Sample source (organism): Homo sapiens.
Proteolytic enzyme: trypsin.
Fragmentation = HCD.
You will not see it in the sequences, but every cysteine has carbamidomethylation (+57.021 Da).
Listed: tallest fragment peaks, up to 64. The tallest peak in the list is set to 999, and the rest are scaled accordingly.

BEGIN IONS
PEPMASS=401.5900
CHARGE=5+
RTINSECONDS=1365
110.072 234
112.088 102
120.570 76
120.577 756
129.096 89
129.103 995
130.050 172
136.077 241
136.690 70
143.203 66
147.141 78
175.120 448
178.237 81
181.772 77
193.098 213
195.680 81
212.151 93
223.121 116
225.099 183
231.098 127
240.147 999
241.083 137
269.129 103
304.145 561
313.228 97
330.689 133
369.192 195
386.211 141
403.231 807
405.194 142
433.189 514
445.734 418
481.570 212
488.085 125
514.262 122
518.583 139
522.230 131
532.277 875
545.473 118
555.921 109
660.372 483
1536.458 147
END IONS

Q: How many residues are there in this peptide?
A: It contains 16 residues.

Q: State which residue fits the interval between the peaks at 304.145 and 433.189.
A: The difference is 129.044, which corresponds to glutamate (E), residue mass 129.043.

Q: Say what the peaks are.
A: 110.072 = Imm-H | 112.088 = Imm-R-NH3 | 175.120 = y1 | 225.099 = internal SH | 231.098 = internal TE | 240.147 = b2-CH4SO | 304.145 = b2 | 330.689 = y5^2 | 369.192 = b3-CH4SO | 403.231 = y3 | 405.194 = a3 | 433.189 = b3 | 445.734 = y7^2 | 481.570 = y12^3 | 514.262 = y4-H2O | 532.277 = y4 | 660.372 = y5

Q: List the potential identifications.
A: RM[Oxidation]EESHQEATEKEVER (firm, 99%)

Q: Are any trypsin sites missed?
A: Number missed: 2, directly after R1 and K12.

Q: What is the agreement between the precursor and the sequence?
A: Calculated m/z 401.5876 implies an error of +6.1 ppm.